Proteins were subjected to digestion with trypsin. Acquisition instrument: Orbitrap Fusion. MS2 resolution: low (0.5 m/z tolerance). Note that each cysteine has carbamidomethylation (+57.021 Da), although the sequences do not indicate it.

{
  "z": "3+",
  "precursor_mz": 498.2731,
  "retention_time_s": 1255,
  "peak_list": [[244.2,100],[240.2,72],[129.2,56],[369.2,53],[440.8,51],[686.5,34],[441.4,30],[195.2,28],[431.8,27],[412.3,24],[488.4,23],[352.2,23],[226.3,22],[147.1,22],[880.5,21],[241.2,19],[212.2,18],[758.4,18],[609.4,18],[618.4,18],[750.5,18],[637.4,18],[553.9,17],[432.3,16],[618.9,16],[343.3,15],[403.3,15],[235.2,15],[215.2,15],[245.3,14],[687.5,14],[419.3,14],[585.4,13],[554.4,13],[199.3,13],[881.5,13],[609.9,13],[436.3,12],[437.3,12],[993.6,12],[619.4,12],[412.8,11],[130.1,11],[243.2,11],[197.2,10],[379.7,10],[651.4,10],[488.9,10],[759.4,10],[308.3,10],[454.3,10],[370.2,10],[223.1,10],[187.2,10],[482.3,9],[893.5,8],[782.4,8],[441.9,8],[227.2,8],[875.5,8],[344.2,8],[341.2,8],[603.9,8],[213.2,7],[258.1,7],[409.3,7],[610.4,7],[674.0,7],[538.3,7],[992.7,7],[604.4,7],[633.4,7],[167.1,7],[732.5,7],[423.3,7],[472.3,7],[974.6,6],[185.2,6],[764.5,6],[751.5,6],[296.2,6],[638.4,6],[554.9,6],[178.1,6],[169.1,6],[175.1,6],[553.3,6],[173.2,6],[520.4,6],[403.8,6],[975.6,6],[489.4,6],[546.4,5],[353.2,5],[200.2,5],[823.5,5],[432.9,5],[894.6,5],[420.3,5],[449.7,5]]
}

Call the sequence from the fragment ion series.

With a charge of 3+, the precursor at m/z 498.2731 amounts to 1491.797 Da as a neutral molecule.

y ions read from the C-terminal end; the starting point is water plus a proton (19.018):
y1 147.1: +128.1 = K/Q
y2 244.2: +97.1 = P
y3 343.3: +99.1 = V
y4 472.3: +129.0 = E
y5 585.4: +113.1 = L/I
y6 686.5: +101.1 = T
y7 823.5: +137.0 = H
y8 880.5: +57.0 = G
y9 993.6: +113.1 = L/I
Remainder from the last y ion to MH+: 499.2 = residues left unassigned

Sequence with mass gaps: <gap 499.2>LGHTLEVP(K/Q). Leu and Ile weigh the same, so both are written L.

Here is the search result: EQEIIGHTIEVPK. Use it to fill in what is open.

499.2 Da is EQEI, whose residues add up to 499.228.
Calculated mass 1491.793 Da; observed 1491.797 Da.

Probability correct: 0.99
Peak annotations:
244.2 y2
240.2 b2-H2O
129.2 y1-H2O
369.2 b3-H2O
440.8 y8++
686.5 y6
412.3 y7++
226.3 y2-H2O
147.1 y1
880.5 y8
618.4 y11++
553.9 y10++
343.3 y3
687.5 y6 iso1
585.4 y5
881.5 y8 iso1
993.6 y9
454.3 y4-H2O
370.2 b3-H2O iso1
482.3 b4-H2O
258.1 b2
472.3 y4
823.5 y7